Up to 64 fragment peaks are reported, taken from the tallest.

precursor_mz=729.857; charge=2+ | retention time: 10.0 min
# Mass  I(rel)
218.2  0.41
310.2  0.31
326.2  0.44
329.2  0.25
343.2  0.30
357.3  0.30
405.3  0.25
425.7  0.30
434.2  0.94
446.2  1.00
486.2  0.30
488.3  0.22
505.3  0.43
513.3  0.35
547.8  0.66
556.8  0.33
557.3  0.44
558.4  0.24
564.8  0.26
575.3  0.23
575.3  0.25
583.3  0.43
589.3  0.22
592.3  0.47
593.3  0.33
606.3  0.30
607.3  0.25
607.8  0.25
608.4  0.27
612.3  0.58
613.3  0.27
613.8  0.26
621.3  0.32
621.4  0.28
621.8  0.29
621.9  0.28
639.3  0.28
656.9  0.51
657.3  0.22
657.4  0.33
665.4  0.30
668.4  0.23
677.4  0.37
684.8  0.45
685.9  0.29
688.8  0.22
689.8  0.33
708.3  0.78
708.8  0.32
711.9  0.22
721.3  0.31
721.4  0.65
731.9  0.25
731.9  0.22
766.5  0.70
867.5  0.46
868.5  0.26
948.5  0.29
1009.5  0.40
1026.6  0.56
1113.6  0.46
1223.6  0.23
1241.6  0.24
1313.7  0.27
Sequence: LTELTHATSASEAQ
Estimated probability: 99%
Other candidates: none
Mods: none | Calculated monoisotopic mass: 1457.6998 Da | Intensity explained: 33% | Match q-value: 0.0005 | Protein's organism: Saccharomyces cerevisiae | Neutral mass: 1457.699 Da | Specificity: one end was not made by the enzyme | Order taken from the database: L1-T5, H6-A7
Fragment matches: 218.2 -> y2 | 326.2 -> b3-H2O | 329.2 -> y3-H2O | 434.2 -> y4 | 488.3 -> y5-NH3 | 505.3 -> y5 | 513.3 -> b10++ | 556.8 -> b11++ | 558.4 -> b5 | 575.3 -> y6-NH3 | 592.3 -> y6 | 613.8 -> y12-H2O++ | 621.3 -> b12++ | 656.9 -> b13++ | 677.4 -> b6-H2O | 766.5 -> b7 | 867.5 -> b8 | 868.5 -> b8 M+1 | 1223.6 -> b12-H2O | 1241.6 -> b12

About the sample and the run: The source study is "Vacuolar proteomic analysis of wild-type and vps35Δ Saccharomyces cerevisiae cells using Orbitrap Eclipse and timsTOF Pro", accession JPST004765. The sample was taken from Saccharomyces cerevisiae. Label-free proteomics of vacuoles isolated from wild-type and vps35Δ (retromer-deficient) Saccharomyces cerevisiae BY4741 cells harvested at stationary phase. The aim is to identify retromer cargoes that accumulate on vacuoles when retromer fails and that promote vacuolar membrane curvature linked to lipid droplet degradation. Sample details: strain: BY4741; material: isolated vacuoles; genotype: vps35 deletion; time: stationary phase. The digestion used trypsin. Fragment masses are of low resolution, good to about 0.5 m/z.